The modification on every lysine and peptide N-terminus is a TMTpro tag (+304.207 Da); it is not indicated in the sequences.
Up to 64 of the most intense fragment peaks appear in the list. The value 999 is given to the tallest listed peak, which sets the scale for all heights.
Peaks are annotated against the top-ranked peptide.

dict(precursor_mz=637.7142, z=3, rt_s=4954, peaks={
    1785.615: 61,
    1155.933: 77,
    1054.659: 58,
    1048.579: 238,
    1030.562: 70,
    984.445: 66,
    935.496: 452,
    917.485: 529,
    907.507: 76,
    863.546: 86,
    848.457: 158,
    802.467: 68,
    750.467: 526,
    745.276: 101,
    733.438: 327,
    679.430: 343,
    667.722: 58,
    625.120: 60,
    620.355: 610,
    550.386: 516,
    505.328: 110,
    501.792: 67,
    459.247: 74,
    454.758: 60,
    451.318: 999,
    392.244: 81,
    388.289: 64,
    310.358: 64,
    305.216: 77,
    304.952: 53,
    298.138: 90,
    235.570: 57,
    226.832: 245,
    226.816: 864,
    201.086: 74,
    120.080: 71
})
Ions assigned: y1 +K = 451.318; y2 +V = 550.386; y3 +E = 679.430; y4 +A = 750.467; y5 +I = 863.546; b1 +S = 392.244; b2 +L = 505.328; b3 +D = 620.355; b4 +L = 733.438; b5 +D = 848.457; b6 +S = 935.496; b7 +I = 1048.579; b6-H2O = 917.485; b7-H2O = 1030.562; a6 = 907.507; int(AE) = 201.086; cleaved tag = 305.216
Proposed peptide: SLDLDSIIAEVK, secure, 99%
Bonds covered: 11 of 11; Protein: Keratin, type II cytoskeletal 1 (KRT1, P04264); Observed mass: 1910.121 Da

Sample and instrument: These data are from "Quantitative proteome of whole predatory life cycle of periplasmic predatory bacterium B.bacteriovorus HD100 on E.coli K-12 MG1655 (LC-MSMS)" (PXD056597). Sample species: Bdellovibrio bacteriovorus HD100. Recorded for this sample: strain: HD100 and K-12 MG1655; material: cell pellet; genotype: wild type; medium: Ca/HEPES buffer. Proteolytic enzyme: trypsin. Data acquired on Orbitrap Fusion Lumos.